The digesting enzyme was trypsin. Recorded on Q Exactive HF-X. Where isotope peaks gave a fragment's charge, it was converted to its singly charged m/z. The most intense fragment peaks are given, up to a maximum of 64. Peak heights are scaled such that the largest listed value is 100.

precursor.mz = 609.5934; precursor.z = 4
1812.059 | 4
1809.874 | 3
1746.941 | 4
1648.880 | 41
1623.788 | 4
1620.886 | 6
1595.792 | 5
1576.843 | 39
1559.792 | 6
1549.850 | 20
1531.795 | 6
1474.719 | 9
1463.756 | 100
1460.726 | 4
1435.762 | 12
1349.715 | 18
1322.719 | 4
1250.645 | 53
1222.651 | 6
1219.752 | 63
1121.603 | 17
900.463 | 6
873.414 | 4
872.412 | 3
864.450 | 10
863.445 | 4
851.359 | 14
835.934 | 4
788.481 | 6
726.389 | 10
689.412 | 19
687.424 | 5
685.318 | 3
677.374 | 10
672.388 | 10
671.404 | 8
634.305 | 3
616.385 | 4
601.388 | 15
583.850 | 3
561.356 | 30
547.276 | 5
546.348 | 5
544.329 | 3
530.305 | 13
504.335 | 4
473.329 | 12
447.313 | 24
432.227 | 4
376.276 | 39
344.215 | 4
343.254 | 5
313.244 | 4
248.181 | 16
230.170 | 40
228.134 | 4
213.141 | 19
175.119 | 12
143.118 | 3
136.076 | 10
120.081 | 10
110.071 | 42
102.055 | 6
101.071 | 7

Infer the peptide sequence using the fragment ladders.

Charge 4+ and m/z 609.5934 put the neutral mass of the precursor at 2434.344 Da.

y series, read from the C-terminus, beginning at water plus a proton (19.018):
y1 376.276: +357.258 = K(+229.16)
y2 447.313: +71.037 = A
y3 561.356: +114.043 = N
y4 689.412: +128.056 = Q
y5 788.481: +99.069 = V
Final y -> MH+: 1646.87 = a stretch of undetermined residues

b series read N-terminus first; origin at a proton (1.007):
b? 1121.603: +1120.596 = a stretch of undetermined residues
b? 1250.645: +129.042 = E
b? 1349.715: +99.070 = V
b? 1463.756: +114.041 = N
b? 1576.843: +113.087 = L/I
b? 1746.941: +170.098 = a gap that fits A + V, or G + L/I (order open)

Between the cleavages of b 1576.843 and y 788.481, by the precursor mass: 71.04 = A

Reading, N- to C-terminus: [1120.596 Da]EVNLAVQNAK(tmt) (unresolved stretches are given as masses). Read L as L or I.

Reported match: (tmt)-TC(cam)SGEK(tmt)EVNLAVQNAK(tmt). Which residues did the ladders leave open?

1120.596 Da is (tmt)-TC(cam)SGEK(tmt), whose residues add up to 1120.595.
Calculated mass 2434.346 Da; observed 2434.344 Da.

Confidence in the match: high
Labelled peaks: 376.276 = y1 +K(tmt), 447.313 = y2 +A, 561.356 = y3 +N, 689.412 = y4 +Q, 788.481 = y5 +V, 1121.603 = b6, 1250.645 = b7 +E, 1349.715 = b8 +V, 1463.756 = b9 +N, 1576.843 = b10 +L, 1746.941 = b12 +AV, 544.329 = y3-NH3, 671.404 = y4-H2O, 672.388 = y4-NH3, 1222.651 = a7, 1435.762 = a9, 228.134 = internal-NL, 101.071 = imm(Q), 102.055 = imm(E), 230.170 = whole tag